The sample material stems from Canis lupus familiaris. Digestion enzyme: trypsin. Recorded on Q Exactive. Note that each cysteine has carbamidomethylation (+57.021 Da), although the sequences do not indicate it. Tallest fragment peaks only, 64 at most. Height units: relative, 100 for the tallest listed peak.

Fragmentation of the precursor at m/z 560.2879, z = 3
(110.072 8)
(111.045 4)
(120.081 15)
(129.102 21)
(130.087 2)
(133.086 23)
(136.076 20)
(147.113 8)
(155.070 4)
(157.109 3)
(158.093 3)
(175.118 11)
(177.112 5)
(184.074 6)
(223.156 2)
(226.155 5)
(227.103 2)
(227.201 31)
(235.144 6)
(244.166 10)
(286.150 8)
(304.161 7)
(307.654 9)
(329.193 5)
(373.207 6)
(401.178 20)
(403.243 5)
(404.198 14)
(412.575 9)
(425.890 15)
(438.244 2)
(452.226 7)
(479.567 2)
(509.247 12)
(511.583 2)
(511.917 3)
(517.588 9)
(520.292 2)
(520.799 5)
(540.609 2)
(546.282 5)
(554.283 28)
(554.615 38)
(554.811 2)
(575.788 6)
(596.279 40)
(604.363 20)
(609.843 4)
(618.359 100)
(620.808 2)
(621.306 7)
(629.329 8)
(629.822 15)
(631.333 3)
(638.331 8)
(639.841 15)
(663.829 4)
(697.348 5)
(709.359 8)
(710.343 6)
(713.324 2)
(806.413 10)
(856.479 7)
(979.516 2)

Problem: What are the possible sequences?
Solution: REN(deam)GRVPRPPDCPK - confident

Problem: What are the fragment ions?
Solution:
129.102: y1-H2O+
130.087: y1-NH3+
147.113: y1+
226.155: y2-H2O+
244.166: y2+
286.150: b2+
307.654: b5++
401.178: b3+
404.198: y3+
554.283: precursor-H2O+++
554.615: precursor-NH3+++
629.329: b11-H2O++
629.822: b11-NH3++
631.333: y11-NH3++
638.331: b11++
639.841: y11++
697.348: y12++
713.324: y6+